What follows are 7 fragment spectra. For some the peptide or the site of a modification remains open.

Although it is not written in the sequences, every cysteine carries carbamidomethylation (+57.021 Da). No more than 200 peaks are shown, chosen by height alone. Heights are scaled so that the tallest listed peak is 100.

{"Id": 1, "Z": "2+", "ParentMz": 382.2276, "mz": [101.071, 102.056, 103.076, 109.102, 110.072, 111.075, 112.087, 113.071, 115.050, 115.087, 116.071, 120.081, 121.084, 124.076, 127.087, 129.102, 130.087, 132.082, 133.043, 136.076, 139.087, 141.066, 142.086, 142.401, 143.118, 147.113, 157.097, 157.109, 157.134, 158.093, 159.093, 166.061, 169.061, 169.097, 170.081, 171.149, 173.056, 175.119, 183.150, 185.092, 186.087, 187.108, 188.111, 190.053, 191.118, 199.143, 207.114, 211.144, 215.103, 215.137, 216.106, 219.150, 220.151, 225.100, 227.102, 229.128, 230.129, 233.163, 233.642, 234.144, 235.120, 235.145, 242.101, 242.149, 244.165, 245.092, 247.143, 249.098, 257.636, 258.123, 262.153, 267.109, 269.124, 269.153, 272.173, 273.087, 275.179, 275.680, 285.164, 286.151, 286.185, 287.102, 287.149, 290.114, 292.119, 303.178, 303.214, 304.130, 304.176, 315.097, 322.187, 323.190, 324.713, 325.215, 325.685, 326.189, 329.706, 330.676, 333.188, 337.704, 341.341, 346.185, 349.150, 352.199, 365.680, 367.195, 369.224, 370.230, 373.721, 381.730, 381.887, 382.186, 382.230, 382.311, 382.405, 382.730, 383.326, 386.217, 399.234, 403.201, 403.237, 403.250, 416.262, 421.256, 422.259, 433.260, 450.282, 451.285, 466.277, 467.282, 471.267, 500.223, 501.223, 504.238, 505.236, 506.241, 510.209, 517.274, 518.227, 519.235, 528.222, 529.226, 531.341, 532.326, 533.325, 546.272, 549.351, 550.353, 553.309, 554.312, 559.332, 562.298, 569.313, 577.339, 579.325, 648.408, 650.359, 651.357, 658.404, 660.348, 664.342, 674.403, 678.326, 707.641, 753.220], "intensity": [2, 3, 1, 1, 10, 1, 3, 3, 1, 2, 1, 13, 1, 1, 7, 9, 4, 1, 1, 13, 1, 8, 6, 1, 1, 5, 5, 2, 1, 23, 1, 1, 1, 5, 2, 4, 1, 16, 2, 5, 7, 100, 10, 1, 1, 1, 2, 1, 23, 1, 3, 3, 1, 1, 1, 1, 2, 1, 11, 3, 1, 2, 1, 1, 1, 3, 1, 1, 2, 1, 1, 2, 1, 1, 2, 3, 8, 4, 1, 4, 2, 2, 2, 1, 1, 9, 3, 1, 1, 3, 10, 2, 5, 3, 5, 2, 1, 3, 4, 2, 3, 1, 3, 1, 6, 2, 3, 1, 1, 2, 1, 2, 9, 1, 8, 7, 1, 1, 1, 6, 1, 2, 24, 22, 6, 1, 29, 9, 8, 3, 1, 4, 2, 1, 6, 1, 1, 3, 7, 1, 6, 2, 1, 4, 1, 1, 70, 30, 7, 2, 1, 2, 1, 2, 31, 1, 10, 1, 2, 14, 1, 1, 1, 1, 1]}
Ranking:
  IPSPPPR (prob. 90%)
PTMs: none
Theoretical neutral mass: 762.4388 Da
Intensity explained: 13%
Cleavages seen: 6 of 6
Peak assignments:
- 112.087: immonium R-NH3
- 157.109: y1-H2O
- 158.093: y1-NH3
- 175.119: y1
- 183.150: a2
- 211.144: b2
- 233.642: y4(2+)
- 234.144: y4(2+) isotope
- 272.173: y2
- 325.685: y6(2+)
- 326.189: y6(2+) isotope
- 352.199: y3-NH3
- 369.224: y3
- 370.230: y3 isotope
- 466.277: y4
- 467.282: y4 isotope
- 553.309: y5
- 554.312: y5 isotope
- 650.359: y6
- 651.357: y6 isotope

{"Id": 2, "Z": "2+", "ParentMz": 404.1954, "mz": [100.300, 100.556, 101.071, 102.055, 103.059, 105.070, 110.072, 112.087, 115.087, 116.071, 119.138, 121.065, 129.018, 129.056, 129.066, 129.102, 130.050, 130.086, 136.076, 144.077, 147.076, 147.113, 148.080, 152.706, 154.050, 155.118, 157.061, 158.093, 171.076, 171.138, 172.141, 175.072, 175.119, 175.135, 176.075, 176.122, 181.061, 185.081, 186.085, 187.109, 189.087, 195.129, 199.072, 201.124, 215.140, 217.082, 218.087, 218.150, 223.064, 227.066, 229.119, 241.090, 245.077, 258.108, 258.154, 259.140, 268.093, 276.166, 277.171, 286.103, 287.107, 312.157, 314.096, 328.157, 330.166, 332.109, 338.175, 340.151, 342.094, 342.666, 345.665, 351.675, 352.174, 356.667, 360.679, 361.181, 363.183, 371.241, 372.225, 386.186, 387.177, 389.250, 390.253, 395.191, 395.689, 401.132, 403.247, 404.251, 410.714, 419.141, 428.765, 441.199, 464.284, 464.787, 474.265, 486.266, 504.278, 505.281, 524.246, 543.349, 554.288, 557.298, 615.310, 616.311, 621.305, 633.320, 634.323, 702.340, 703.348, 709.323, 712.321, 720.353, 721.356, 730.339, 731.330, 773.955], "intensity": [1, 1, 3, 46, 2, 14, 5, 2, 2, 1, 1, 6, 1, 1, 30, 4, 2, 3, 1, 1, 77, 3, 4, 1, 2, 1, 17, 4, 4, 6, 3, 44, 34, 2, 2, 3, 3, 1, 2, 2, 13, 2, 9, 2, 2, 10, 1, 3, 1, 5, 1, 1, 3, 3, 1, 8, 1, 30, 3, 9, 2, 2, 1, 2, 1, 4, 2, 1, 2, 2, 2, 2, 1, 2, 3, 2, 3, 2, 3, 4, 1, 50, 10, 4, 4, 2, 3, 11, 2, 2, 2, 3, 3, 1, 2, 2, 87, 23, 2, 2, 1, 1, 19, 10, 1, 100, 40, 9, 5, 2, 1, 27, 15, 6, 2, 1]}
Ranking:
  SSEDLTR (prob. 98%)
PTMs: none
Theoretical neutral mass: 806.3770 Da
Intensity explained: 80%
Cleavages seen: 6 of 6
Peak assignments:
- 102.055: immonium E
- 103.059: immonium E isotope
- 112.087: immonium R-NH3
- 147.076: a2
- 148.080: a2 isotope
- 157.061: b2-H2O
- 158.093: y1-NH3
- 175.072: b2
- 175.119: y1
- 176.075: b2 isotope
- 176.122: y1 isotope
- 189.087: internal SE-CO
- 199.072: internal SE-H2O
- 201.124: internal DL-CO
- 215.140: internal LT
- 217.082: internal SE
- 218.087: internal SE isotope
- 227.066: internal ED-H2O
- 229.119: internal DL
- 245.077: internal ED
- 258.154: y2-H2O
- 259.140: y2-NH3
- 276.166: y2
- 277.171: y2 isotope
- 286.103: b3-H2O
- 287.107: b3-H2O isotope
- 312.157: internal DLT-H2O
- 314.096: internal SED-H2O
- 330.166: internal DLT
- 332.109: internal SED
- 351.675: y6-H2O(2+)
- 352.174: y6-H2O(2+) isotope
- 360.679: y6(2+)
- 361.181: y6(2+) isotope
- 371.241: y3-H2O
- 372.225: y3-NH3
- 389.250: y3
- 390.253: y3 isotope
- 395.191: parent-H2O(2+)
- 395.689: parent-H2O(2+) isotope
- 401.132: b4-H2O
- 419.141: b4
- 486.266: y4-H2O
- 504.278: y4
- 505.281: y4 isotope
- 615.310: y5-H2O
- 616.311: y5-H2O isotope
- 633.320: y5
- 634.323: y5 isotope
- 702.340: y6-H2O
- 703.348: y6-H2O isotope
- 720.353: y6
- 721.356: y6 isotope

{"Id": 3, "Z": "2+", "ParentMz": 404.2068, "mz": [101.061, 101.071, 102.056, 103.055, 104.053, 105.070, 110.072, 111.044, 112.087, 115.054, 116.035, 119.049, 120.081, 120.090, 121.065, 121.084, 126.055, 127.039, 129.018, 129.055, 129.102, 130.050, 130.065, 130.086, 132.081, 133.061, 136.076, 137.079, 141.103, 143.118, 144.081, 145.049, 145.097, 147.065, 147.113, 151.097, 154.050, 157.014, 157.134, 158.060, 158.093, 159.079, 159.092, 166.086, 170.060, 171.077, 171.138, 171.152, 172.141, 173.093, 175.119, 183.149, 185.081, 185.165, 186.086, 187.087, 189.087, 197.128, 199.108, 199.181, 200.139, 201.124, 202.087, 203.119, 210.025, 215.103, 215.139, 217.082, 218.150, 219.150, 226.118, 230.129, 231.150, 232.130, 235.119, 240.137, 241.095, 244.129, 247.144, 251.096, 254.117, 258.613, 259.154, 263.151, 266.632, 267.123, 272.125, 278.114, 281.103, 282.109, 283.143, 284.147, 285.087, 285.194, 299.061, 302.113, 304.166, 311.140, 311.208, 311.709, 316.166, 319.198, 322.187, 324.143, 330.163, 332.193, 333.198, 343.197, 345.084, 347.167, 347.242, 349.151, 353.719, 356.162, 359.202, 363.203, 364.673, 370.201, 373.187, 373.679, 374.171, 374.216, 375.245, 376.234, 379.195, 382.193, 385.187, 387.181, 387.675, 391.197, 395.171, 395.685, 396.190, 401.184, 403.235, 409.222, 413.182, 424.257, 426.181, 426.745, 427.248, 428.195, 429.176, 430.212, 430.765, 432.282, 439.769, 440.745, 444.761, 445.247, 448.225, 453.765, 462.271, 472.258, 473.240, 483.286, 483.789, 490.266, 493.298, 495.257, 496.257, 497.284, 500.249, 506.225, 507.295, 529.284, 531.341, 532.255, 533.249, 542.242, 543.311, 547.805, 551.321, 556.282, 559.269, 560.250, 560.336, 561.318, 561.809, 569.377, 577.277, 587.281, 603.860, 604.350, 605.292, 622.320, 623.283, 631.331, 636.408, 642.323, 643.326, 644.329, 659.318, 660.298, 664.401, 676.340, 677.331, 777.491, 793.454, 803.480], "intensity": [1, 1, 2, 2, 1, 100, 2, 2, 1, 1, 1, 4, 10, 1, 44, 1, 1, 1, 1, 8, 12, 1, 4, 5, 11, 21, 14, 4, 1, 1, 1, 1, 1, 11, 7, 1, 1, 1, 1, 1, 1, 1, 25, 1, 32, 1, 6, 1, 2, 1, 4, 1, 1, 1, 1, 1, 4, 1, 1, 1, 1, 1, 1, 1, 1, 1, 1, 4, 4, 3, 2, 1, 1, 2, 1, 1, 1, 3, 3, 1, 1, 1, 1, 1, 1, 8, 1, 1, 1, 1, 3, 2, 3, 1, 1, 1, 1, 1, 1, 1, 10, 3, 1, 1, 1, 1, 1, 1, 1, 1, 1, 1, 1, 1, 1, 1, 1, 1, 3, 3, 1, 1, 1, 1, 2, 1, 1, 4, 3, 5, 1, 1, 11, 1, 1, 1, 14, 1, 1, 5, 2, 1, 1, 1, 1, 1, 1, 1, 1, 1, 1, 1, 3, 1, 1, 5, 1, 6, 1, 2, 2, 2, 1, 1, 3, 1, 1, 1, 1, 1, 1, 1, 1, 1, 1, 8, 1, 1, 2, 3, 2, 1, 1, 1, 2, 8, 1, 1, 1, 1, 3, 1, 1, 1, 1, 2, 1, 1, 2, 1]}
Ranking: none found

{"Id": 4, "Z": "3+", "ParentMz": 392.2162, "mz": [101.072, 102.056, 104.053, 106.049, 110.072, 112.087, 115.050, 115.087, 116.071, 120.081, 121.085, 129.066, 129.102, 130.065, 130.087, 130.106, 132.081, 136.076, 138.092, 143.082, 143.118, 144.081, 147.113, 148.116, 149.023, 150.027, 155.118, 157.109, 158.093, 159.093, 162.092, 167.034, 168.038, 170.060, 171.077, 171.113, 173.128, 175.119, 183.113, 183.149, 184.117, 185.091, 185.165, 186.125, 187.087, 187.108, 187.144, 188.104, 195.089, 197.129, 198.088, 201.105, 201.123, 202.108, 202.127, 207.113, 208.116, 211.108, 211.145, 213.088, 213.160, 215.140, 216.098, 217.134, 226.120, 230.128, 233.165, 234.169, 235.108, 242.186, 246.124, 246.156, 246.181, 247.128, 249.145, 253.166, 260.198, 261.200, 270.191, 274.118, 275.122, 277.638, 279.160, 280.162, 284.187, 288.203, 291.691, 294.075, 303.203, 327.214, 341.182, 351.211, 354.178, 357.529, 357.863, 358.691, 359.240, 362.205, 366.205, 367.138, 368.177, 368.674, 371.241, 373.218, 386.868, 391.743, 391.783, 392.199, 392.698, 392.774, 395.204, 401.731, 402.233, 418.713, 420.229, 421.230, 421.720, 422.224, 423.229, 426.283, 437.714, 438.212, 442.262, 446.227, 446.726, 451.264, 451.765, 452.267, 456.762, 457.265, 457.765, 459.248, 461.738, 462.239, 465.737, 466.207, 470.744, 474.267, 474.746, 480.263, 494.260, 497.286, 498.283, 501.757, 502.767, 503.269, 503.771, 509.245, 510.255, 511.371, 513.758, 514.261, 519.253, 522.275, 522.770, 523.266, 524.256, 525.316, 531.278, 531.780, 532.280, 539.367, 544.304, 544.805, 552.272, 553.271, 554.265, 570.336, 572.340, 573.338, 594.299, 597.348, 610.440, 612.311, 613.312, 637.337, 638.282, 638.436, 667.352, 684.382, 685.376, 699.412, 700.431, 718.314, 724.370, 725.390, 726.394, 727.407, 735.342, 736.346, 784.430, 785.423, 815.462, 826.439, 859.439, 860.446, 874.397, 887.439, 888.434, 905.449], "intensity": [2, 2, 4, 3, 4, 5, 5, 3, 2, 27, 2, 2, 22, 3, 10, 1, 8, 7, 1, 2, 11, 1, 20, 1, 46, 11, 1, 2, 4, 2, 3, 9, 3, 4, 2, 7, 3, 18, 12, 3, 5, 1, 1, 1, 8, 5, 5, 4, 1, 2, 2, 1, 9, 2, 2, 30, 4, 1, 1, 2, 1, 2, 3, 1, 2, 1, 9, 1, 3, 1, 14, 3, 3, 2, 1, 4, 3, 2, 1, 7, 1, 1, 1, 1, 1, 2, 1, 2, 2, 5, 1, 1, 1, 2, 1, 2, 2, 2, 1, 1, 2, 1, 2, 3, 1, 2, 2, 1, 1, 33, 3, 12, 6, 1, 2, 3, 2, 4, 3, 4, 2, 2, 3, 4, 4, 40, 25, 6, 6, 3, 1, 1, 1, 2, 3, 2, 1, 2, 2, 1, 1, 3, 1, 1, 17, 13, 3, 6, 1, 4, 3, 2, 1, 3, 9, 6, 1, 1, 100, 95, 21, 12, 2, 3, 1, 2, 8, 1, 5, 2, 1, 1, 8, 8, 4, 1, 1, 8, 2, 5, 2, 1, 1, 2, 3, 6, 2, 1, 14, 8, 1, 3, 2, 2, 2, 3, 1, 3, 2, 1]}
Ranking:
  LGLRPENGYR (prob. 98%)
PTMs: none
Theoretical neutral mass: 1173.6255 Da
Intensity explained: 34%
Cleavages seen: 7 of 9
Peak assignments:
- 102.056: immonium E
- 112.087: immonium R-NH3
- 136.076: immonium Y
- 143.118: a2
- 157.109: y1-H2O
- 158.093: y1-NH3
- 171.113: b2
- 175.119: y1
- 327.214: internal GLR
- 368.177: y6(2+)
- 395.204: y3
- 437.714: y7-NH3(2+)
- 438.212: y7-NH3(2+) isotope
- 446.227: y7(2+)
- 446.726: y7(2+) isotope
- 502.767: y8(2+)
- 503.269: y8(2+) isotope
- 503.771: y8(2+) 2nd isotope
- 509.245: y4
- 522.275: y9-H2O(2+)
- 522.770: y9-NH3(2+)
- 531.278: y9(2+)
- 531.780: y9(2+) isotope
- 532.280: y9(2+) 2nd isotope
- 718.314: y6-NH3
- 735.342: y6
- 736.346: y6 isotope

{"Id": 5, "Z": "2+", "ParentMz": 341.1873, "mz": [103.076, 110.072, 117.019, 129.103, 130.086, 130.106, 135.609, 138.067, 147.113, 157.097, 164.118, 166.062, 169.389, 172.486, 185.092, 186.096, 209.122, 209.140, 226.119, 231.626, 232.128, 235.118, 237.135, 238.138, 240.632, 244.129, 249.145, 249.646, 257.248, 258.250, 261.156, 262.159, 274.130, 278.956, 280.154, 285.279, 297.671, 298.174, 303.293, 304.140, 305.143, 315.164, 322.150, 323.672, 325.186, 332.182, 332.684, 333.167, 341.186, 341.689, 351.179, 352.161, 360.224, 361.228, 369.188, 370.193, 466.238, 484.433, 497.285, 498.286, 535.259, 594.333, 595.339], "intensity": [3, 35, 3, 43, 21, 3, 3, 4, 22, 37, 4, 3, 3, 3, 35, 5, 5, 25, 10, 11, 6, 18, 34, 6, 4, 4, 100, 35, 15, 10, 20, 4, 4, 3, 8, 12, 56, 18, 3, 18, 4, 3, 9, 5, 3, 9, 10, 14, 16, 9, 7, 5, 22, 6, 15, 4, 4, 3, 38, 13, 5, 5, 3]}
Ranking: none found

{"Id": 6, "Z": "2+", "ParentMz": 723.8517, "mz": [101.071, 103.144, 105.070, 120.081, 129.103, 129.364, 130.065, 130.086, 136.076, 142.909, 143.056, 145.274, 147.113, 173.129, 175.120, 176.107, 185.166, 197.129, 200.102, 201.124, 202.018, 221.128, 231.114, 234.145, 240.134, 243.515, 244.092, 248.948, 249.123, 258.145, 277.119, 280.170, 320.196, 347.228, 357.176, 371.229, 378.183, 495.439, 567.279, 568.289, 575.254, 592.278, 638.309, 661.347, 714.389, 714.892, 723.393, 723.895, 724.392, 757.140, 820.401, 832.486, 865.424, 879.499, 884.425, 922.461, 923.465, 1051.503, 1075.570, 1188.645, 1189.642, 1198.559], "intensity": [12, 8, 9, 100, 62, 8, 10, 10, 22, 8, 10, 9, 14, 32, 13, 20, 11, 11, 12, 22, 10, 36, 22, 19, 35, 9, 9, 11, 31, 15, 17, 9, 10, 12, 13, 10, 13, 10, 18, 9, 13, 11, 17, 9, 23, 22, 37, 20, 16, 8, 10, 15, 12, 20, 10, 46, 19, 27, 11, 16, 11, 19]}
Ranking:
  FTFEGGGLAADFSK (prob. 95%)
PTMs: none
Theoretical neutral mass: 1445.6827 Da
Intensity explained: 43%
Cleavages seen: 8 of 13
Peak assignments:
- 120.081: immonium F
- 129.103: y1-H2O
- 130.086: y1-NH3
- 147.113: y1
- 221.128: a2
- 231.114: b2-H2O
- 234.145: y2
- 244.092: internal EGG
- 249.123: b2
- 378.183: b3-H2O
- 567.279: y5
- 638.309: y6
- 865.424: y9
- 922.461: y10
- 923.465: y10 isotope
- 1051.503: y11
- 1198.559: y12

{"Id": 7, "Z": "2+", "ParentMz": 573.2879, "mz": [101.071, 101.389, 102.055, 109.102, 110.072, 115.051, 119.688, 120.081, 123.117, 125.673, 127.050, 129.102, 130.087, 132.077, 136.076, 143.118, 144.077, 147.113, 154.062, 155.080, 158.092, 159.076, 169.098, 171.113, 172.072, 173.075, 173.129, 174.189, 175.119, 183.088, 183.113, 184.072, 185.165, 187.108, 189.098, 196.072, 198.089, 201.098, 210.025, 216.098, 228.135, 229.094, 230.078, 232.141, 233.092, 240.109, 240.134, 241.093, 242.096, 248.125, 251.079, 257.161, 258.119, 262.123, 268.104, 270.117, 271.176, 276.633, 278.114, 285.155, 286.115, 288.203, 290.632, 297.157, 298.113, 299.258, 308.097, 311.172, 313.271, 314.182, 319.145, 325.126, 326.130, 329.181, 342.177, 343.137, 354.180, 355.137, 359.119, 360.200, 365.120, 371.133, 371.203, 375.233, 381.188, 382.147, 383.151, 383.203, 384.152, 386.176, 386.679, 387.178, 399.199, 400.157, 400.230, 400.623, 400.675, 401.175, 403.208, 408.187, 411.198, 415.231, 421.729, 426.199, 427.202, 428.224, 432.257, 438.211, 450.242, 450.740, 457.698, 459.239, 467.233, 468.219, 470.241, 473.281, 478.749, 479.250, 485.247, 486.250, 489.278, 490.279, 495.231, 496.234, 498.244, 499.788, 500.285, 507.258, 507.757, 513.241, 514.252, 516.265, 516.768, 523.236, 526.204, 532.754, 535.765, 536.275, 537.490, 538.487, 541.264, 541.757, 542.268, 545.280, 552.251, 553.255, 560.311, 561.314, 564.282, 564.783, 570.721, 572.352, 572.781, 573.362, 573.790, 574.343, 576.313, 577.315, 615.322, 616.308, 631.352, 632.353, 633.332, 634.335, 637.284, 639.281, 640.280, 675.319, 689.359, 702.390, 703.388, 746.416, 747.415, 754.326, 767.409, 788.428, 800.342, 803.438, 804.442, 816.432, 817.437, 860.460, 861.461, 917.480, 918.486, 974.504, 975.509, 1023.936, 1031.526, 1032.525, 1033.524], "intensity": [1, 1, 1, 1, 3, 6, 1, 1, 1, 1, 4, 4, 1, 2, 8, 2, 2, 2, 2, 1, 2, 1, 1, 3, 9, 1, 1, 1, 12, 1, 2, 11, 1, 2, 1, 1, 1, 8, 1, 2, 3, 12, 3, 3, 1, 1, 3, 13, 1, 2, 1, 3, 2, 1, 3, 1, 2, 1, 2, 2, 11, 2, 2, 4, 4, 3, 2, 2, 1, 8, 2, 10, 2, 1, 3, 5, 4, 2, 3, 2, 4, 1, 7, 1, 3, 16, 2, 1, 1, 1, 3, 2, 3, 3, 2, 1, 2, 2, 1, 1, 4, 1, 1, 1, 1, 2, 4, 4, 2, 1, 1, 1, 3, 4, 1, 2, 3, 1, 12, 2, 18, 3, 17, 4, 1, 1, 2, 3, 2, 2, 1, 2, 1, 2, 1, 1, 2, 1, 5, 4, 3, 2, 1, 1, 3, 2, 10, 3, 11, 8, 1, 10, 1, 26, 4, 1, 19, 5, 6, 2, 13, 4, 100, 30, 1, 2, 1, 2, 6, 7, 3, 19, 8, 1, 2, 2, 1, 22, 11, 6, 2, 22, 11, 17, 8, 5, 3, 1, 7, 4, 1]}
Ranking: not identified

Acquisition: Species listed for the study: Homo sapiens and Burkholderia thailandensis. Click reaction with biotin-alkyne and streptavidin enrichment; short SDS-PAGE lane cut into 10 bands, in-gel trypsin digestion; nanoLC C18 coupled to Q Exactive, data-dependent top-15, label-free spectral counting. Protein digestion was performed with trypsin. The data come from Q Exactive.